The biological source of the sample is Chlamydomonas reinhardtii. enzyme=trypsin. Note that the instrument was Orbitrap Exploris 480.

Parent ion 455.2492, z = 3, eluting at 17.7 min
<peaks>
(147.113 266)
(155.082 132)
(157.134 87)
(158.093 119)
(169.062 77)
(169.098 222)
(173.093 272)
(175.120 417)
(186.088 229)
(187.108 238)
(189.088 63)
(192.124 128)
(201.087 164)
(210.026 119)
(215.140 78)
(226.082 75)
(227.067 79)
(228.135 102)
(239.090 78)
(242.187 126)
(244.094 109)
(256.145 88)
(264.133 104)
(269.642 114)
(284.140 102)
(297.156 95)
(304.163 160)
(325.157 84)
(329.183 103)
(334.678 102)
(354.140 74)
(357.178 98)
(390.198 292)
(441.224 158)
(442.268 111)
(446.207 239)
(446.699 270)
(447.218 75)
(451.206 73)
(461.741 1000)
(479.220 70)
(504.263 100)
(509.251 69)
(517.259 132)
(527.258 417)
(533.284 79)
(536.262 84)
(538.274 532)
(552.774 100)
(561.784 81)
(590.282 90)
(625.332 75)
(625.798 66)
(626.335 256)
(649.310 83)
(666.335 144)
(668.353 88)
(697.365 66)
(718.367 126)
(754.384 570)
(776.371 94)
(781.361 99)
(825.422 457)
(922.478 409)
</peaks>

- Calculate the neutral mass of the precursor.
  The m/z less the proton mass (1.00728), all multiplied by 3, is 1362.726 Da.

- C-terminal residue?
  Lysine (K)

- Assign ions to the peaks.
  m/z 147.113: y1+ +K
m/z 390.198: y4+ +GGE
m/z 527.258: y5+ +H
m/z 264.133: y5++
m/z 626.335: y6+ +V
m/z 697.365: y7+ +A
m/z 754.384: y8+ +G
m/z 825.422: y9+ +A
m/z 922.478: y10+ +P
m/z 461.741: y10++
m/z 561.784: y12++ +AE
m/z 242.187: b2+ +LK
m/z 442.268: b4+ +AE
m/z 509.251: y5-H2O+
m/z 517.259: y11-H2O++
m/z 552.774: y12-H2O++
m/z 169.098: int PA
m/z 173.093: int AE-CO
m/z 201.087: int AE
m/z 226.082: int GGE-H2O
m/z 228.135: int GAV
m/z 244.094: int GGE
m/z 297.156: int PAGA
m/z 329.183: int KAE
m/z 533.284: int PAGAVH

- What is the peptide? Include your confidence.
  LKAEPAGAVHGGEK, 0.99

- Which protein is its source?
  NADH:ubiquinone oxidoreductase 24 kD subunit (CHLRE_10g450400v5, Q6V9B3), residues 243 to 256.

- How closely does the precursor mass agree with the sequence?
  Computed m/z 455.2491, giving +0.2 ppm error.